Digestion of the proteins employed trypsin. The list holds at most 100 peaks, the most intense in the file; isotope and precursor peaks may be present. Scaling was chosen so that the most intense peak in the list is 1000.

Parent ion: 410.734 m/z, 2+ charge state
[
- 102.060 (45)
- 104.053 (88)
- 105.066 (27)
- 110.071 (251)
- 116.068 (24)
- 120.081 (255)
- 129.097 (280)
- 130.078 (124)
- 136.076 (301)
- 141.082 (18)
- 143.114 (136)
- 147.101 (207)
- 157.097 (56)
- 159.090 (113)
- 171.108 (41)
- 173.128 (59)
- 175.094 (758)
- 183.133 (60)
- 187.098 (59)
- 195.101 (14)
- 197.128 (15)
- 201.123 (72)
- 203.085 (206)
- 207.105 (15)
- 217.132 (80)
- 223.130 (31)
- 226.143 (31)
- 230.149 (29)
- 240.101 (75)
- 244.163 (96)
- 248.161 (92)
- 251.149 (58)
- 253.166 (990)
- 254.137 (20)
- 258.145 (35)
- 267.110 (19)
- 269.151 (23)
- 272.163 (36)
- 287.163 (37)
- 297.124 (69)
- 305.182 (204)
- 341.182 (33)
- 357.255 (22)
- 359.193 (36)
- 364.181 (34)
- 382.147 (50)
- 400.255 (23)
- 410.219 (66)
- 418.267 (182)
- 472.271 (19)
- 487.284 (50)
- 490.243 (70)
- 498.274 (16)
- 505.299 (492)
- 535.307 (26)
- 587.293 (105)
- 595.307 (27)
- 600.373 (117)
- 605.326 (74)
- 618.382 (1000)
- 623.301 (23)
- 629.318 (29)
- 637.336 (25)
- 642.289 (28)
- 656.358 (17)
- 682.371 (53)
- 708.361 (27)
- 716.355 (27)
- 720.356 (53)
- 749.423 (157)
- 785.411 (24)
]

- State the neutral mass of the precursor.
  819.453 Da, where the mass equals 2 times (m/z − 1.00728).

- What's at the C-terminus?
  Residue: lysine (K).

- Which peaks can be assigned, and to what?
  y6	618.382
y5	505.299
b2	203.085
y3	305.182
y4	418.267
y7	749.423
y6-H2O	600.373
y2	248.161
Imm-M	104.053
y4-NH3++	201.123
y5-H2O	487.284
internal-SLGT	359.193
internal-SLG	258.145
y2-H2O	230.149
y4-H2O	400.255
b5-H2O	498.274

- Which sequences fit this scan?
  AMLSLGTK
Confidence: 0.99

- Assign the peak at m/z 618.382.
  The signal at m/z 618.382 corresponds to y6, namely the last 6 residues (LSLGTK), charge 1+.